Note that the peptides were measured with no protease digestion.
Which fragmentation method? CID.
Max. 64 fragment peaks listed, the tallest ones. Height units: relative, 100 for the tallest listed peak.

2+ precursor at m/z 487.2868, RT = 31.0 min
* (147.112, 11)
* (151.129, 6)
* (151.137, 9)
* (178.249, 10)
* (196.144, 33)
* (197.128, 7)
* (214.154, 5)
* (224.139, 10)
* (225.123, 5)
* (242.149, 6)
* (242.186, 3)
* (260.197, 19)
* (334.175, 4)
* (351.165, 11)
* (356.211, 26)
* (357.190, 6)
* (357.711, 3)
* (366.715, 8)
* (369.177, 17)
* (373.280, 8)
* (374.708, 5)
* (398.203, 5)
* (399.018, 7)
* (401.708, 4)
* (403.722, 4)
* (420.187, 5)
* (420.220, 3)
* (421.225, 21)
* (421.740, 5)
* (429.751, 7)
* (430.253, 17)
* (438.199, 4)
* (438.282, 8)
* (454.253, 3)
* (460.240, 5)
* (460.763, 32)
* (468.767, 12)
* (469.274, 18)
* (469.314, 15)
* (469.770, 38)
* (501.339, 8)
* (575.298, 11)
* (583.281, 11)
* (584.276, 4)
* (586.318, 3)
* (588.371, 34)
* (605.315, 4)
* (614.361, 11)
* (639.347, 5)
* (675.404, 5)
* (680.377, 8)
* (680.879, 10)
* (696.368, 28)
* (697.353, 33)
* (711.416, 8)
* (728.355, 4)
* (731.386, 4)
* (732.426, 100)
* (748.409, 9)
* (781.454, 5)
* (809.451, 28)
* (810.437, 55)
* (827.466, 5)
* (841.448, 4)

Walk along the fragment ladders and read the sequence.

Precursor at m/z 487.2868 and 2+, hence neutral mass 972.559 Da.

y ions read from the C-terminal end; the starting point is water plus a proton (19.018):
y1 147.112: +128.094 = K
y2 260.197: +113.085 = L/I
y3 373.280: +113.083 = L/I
y4 501.339: +128.059 = Q
y5 588.371: +87.032 = S
y6 675.404: +87.033 = S
y7 732.426: +57.022 = G
Interval from the last y ion to the full peptide (MH+): 241.14 = a mass that would fit L/I + Q

b ions, from the N-terminus, starting at a proton (1.007):
b2 242.149: +241.142 = a mass that would fit L/I + Q
b? 827.466: +585.317 = residues left unassigned
Mass difference, last b ion to MH+ minus H2O: 128.09 = K

These steps get as far as [gap 241.142]GSSQLLK, leaving the gaps open. Each L may be isoleucine.

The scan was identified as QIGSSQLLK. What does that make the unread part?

- QI: calculated 241.143, observed 241.142
Peptide mass: 972.560 Da (calculated).

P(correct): 99%
Identified fragments: 147.112: y1, 260.197: y2, 373.280: y3, 501.339: y4, 588.371: y5, 675.404: y6, 732.426: y7, 366.715: y7^2, 242.149: b2, 827.466: b8, 242.186: y2-H2O, 357.711: y7-H2O^2, 224.139: b2-H2O, 225.123: b2-NH3, 369.177: b4-NH3, 583.281: b6-H2O, 696.368: b7-H2O, 697.353: b7-NH3, 809.451: b8-H2O, 810.437: b8-NH3, 214.154: a2